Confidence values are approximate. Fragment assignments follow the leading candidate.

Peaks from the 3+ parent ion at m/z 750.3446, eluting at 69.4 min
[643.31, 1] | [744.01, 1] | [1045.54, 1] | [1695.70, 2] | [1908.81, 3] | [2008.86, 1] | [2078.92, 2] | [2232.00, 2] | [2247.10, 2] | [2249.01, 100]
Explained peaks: no ion series assigned
Match: no peptide assigned
Measured neutral mass: 2248.012 Da

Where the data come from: Enzyme: trypsin.